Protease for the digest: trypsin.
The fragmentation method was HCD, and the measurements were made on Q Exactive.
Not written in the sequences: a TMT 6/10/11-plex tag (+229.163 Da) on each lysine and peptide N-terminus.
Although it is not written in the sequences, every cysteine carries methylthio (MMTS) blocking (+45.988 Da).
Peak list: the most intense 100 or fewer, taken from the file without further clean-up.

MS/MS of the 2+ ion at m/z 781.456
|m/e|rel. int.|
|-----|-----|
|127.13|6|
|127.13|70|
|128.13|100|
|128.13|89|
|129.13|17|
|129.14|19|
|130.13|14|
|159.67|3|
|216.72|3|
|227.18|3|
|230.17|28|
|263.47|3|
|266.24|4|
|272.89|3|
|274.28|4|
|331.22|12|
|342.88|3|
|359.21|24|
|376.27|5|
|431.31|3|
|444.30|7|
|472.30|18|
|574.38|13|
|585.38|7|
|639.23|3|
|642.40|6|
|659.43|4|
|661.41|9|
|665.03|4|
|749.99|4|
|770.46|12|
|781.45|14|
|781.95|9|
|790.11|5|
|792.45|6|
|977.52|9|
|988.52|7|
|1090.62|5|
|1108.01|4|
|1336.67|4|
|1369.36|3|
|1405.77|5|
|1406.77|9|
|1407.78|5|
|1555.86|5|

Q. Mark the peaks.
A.
m/z 376.27: y1 +K
m/z 574.38: y3 +PT
m/z 661.41: y4 +S
m/z 792.45: y5 +M
m/z 977.52: y7 +GQ
m/z 1090.62: y8 +L
m/z 359.21: b1 +E
m/z 472.30: b2 +I
m/z 585.38: b3 +L
m/z 642.40: b4 +G
m/z 770.46: b5 +Q
m/z 988.52: b7 +MS
m/z 331.22: a1
m/z 444.30: a2
m/z 781.45: parent(2+)
m/z 227.18: int IL
m/z 230.17: intact tag
m/z 127.13: reporter ion
m/z 127.13: reporter ion
m/z 128.13: reporter ion
m/z 128.13: reporter ion
m/z 129.13: reporter ion
m/z 129.14: reporter ion
m/z 130.13: reporter ion
m/z 781.95: parent(2+) isotope

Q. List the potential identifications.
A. EILGQMSPTK (confidence 99%)

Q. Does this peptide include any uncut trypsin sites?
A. No site was missed.

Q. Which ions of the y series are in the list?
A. y1, y3, y4, y5, y7 and y8.